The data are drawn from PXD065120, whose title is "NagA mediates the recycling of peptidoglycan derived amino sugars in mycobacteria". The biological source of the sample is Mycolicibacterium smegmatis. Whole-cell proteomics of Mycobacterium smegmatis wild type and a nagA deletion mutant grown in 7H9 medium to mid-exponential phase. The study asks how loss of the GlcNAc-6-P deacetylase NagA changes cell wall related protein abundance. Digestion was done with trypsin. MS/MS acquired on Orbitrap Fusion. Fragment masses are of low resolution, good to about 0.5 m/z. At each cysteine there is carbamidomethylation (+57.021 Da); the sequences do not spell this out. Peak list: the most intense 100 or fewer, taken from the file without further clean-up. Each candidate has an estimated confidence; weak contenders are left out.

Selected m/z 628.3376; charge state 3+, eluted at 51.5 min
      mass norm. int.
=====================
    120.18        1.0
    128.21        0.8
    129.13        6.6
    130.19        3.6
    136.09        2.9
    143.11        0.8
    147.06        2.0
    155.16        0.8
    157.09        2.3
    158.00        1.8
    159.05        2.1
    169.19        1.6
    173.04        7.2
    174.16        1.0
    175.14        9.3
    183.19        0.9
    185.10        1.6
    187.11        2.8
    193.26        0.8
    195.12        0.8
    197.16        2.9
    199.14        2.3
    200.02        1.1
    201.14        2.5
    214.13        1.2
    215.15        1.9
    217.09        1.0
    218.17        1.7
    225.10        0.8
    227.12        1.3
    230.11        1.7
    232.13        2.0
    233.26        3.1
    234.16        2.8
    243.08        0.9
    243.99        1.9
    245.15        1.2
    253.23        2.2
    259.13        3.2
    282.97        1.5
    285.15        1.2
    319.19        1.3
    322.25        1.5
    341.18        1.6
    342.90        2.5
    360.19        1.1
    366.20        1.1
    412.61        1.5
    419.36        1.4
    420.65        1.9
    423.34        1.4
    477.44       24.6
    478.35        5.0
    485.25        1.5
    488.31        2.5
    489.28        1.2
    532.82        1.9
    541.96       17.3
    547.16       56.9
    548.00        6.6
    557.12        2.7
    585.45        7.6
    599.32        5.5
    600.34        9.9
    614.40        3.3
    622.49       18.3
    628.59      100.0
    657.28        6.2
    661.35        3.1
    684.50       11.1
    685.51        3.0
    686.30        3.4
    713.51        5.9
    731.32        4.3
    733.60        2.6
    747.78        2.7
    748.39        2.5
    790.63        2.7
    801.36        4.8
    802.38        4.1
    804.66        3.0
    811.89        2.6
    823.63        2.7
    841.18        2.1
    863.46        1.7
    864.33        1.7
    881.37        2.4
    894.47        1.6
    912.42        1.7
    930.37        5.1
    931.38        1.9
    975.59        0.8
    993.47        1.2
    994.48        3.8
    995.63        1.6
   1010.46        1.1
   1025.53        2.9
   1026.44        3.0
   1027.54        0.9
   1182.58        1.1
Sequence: EDGRLDDELRPVVITR
Confidence in the match: 0.99
Lower-ranked matches: none in contention
Theoretical neutral mass: 1881.9908 Da
Error: +0.1 ppm
Share of listed intensity explained: 43%
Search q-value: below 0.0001
Protein's organism: Mycolicibacterium smegmatis
Interpreted peaks:
mz,ion
157.09,y1-18
175.14,y1
227.12,b2-18
259.13,y2-17
477.44,y8(2+)
488.31,y4
541.96,y9(2+)
547.16,y14(3+)
585.45,y15(3+)
599.32,y10(2+)
600.34,b10(2+)
622.49,prec-18(3+)
657.28,y11(2+)
684.50,y6
685.51,y6 isotope
686.30,b6
713.51,y12(2+)
801.36,b7
912.42,b8-18
930.37,b8
931.38,b8 isotope